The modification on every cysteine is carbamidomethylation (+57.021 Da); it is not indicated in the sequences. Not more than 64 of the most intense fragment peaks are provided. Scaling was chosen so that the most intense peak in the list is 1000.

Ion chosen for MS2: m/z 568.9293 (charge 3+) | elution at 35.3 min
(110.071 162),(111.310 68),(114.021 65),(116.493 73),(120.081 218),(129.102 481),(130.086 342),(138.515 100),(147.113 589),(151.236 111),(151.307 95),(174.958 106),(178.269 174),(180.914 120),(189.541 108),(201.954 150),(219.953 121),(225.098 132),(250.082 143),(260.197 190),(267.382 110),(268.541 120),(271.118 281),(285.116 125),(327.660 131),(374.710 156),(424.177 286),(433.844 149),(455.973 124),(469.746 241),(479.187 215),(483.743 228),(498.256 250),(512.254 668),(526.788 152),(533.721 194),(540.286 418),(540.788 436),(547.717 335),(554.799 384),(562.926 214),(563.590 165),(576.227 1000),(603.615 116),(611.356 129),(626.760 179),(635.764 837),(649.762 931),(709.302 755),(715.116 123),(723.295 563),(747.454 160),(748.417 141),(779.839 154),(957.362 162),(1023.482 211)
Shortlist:
#1 DRCHLCDHGFFLK	0.99
Mods: only the fixed ones
Formula: C74H109N23O20S2
Calculated monoisotopic mass: 1703.7661 Da
Error: +0.0 ppm
Protein: Extracellular matrix organizing protein FRAS1 (FRAS1, Q86XX4)
Position in protein: 1063-1075
Residues whose order the peaks leave open: D1-H4, L5-D7
Marked peaks:
m/z 576.227: b9^2
m/z 649.762: b10^2
m/z 147.113: y1
m/z 723.295: b11^2
m/z 129.102: y1-H2O
m/z 130.086: y1-NH3
m/z 547.717: b8^2
m/z 120.081: immonium F
m/z 479.187: b7^2
m/z 562.926: precursor-H2O^3
m/z 260.197: y2
m/z 957.362: b7
m/z 110.071: immonium H
m/z 374.710: y6^2
m/z 779.839: b12^2
m/z 748.417: y6
m/z 611.356: y5
m/z 285.116: b4^2

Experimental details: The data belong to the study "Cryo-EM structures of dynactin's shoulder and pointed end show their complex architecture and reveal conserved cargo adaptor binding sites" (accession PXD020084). Sample source (organism): Homo sapiens. Purified dynactin crosslinked with BS3, acetone precipitated, reduced, alkylated, Lys-C/trypsin digested; crosslinks enriched by SCX or peptide SEC fractionation; nanoLC on 50 cm EASY-Spray column, Orbitrap Fusion Lumos data-dependent acquisition. Conditions of this sample: run type: fraction series; material: purified dynactin complex from brain; treatment: BS3 crosslinking; dose: 1.5 mM BS3; time: 2 hours crosslinking at 4 °C; extract: strong cation exchange crosslink enrichment; fraction: SCX fractions 24-27. The enzyme used for digestion was trypsin. Data were collected on Orbitrap Fusion Lumos.